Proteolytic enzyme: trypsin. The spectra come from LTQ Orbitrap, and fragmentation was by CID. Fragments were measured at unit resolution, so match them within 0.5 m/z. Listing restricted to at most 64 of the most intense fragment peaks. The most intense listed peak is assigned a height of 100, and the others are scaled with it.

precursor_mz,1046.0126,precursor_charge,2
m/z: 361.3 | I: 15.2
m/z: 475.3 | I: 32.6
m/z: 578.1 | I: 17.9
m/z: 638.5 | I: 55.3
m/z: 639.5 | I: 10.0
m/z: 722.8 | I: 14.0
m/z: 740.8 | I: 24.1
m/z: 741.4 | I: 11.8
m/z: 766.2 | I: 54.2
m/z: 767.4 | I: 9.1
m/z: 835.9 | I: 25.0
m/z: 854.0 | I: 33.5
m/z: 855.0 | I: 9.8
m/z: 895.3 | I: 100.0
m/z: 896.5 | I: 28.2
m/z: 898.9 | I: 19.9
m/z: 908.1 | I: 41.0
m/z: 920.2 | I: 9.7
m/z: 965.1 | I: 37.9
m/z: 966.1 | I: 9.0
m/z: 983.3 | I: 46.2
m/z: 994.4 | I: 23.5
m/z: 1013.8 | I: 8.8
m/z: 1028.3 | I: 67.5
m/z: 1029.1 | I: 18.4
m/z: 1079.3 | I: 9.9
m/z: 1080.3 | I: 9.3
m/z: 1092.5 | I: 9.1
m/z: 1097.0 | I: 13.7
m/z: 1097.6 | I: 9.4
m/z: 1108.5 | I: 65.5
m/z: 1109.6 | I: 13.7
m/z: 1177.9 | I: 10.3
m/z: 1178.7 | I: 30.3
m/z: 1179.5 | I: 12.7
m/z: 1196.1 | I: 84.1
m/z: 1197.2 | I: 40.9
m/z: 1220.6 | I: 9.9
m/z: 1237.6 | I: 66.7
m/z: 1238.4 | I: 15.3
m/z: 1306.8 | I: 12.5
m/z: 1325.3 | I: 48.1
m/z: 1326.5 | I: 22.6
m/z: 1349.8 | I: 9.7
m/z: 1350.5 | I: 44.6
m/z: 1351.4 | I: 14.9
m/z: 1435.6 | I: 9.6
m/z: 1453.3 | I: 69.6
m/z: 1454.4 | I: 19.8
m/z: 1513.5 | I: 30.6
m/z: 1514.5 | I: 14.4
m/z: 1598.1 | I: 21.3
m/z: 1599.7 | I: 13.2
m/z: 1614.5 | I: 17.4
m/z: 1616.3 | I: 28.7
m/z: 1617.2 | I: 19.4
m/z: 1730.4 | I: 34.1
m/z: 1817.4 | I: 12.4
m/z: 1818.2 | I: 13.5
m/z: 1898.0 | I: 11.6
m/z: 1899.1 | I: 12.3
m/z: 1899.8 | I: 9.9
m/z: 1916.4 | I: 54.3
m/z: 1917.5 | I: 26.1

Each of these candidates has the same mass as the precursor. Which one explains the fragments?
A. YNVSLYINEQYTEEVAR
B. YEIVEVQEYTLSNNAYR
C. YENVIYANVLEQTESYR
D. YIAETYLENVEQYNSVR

Result: D, YIAETYLENVEQYNSVR. b and y ions that find a matching peak: 6 for A, 2 for B, 3 for C and 23 for D.

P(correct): 99%
Interpreted peaks: y4 (475.3), y6 (766.2), y7 (895.3), y8 (994.4), y9 (1108.5), y10 (1237.6), y11 (1350.5), y12 (1513.5), y13 (1614.5), y15(2+) (908.1), b5 (578.1), b7 (854.0), b8 (983.3), b11 (1325.3), b12 (1453.3), b14 (1730.4), b15 (1817.4), y15-H2O(2+) (898.9), b9-H2O (1079.3), y6 13C (767.4), b7 13C (855.0), y7 13C (896.5), y9 13C (1109.6), b11 13C (1326.5), y11 13C (1351.4), b12 13C (1454.4), y12 13C (1514.5), b15 13C (1818.2)